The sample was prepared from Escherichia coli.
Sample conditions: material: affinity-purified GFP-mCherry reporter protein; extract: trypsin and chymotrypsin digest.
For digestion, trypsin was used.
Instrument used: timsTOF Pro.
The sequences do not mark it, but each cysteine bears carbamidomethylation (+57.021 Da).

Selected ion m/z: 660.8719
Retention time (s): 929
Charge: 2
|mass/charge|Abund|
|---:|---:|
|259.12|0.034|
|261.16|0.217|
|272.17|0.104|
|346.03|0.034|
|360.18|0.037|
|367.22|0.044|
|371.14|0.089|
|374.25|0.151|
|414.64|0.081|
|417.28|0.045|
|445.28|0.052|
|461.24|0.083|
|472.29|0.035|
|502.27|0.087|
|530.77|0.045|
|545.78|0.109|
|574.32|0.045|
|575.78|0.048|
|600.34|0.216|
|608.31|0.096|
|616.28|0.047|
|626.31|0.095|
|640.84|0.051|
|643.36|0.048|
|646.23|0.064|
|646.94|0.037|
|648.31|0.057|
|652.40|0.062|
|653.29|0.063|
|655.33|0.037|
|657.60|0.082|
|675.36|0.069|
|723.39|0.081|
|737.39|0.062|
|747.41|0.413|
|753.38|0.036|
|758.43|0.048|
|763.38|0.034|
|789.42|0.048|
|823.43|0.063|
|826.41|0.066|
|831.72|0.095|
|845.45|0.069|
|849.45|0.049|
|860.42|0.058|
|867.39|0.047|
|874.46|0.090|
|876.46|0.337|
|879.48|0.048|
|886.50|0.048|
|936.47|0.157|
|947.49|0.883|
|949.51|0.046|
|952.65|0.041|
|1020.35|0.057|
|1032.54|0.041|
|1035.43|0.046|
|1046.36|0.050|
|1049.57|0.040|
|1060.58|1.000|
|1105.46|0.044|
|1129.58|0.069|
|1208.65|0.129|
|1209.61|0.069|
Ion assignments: y3 = 374.25 | y4 = 445.28 | y5 = 574.32 | y6 = 737.39 | y8 = 879.48 | b7 = 747.41 | b8 = 876.46 | b9 = 947.49
Proposed sequence: VQTLAAYEAARK
Confidence: 70%
Precursor neutral mass: 1319.729 Da